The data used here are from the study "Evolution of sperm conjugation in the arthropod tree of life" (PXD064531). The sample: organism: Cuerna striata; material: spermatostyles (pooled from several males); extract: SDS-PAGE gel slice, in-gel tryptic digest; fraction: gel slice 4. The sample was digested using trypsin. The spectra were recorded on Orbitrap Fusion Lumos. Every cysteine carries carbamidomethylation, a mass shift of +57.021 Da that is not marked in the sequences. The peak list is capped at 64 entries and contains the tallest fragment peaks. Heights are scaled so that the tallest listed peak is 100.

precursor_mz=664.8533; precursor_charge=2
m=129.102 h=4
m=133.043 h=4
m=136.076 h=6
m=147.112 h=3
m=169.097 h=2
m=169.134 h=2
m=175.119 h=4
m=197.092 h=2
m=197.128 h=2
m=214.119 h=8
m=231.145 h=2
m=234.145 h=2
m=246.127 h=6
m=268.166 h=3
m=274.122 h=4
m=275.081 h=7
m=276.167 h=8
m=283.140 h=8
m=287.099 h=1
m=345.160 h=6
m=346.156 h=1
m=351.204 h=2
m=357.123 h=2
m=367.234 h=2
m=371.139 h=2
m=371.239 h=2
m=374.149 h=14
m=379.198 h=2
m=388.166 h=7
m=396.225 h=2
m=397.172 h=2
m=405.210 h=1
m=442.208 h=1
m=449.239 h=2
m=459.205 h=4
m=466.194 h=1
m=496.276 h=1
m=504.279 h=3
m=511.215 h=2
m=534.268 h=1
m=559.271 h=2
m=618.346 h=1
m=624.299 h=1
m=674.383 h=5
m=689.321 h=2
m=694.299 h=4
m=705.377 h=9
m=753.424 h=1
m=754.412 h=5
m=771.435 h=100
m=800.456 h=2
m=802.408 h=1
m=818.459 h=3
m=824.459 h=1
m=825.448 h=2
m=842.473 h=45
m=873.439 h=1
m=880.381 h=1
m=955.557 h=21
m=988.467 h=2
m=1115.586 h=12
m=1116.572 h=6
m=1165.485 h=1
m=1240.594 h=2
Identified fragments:
- 133.043: imm. C(cam)
- 169.097: int AP
- 175.119: y1
- 197.092: b2-NH3
- 214.119: b2
- 246.127: int CL-CO
- 268.166: int PGI
- 274.122: int CL
- 275.081: int NC
- 276.167: y2
- 345.160: int CLA
- 346.156: a3
- 357.123: b3-NH3
- 367.234: int PGIV
- 374.149: b3
- 388.166: int NCL
- 405.210: y3
- 442.208: int CLAP
- 459.205: int NCLA
- 496.276: int PGIVE
- 504.279: y4
- 674.383: y6
- 753.424: y7-H2O
- 754.412: y7-NH3
- 771.435: y7
- 824.459: y8-H2O
- 825.448: y8-NH3
- 842.473: y8
- 955.557: y9
- 1115.586: y10
Peptide matches:
* VNCLAPGIVETR - 0.99
Elemental formula: C56H97N17O18S | Calculated mass: 1327.6918 Da | Error: +0.2 ppm | Intensity explained: 76% | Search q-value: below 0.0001 | Protein: Dehydrogenase/reductase SDR family member 4 (g.16369, A0A1B6F9X4) | Position in protein: 220-231
Apparently also in the isolation window: NVQDAIADAEQR [z=2] - y6 689.321, y7 802.408, y8 873.439, y9 988.467